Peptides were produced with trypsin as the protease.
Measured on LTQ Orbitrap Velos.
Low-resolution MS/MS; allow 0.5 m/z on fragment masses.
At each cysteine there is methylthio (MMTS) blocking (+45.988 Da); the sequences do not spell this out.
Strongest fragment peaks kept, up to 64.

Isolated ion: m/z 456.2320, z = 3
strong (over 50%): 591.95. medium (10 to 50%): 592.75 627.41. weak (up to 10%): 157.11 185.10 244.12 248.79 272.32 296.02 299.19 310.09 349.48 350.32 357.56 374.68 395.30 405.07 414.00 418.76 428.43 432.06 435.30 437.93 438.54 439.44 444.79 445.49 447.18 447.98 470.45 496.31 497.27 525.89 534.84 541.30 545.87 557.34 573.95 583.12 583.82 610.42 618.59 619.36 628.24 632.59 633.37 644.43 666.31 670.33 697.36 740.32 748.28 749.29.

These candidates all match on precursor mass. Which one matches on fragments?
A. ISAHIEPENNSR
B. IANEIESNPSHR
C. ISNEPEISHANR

B: IANEIESNPSHR. Counting the matched b and y ions gives 9 for A, 15 for B and 9 for C.

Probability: 0.90
Peak labels: 496.31 = y4, 248.79 = y4^2, 414.00 = y7^2 +ESN, 470.45 = y8^2 +I, 534.84 = y9^2 +E, 591.95 = y10^2 +N, 627.41 = y11^2 +A, 185.10 = b2 +IA, 428.43 = b4 +NE, 525.89 = y9-H2O^2, 497.27 = y4 13C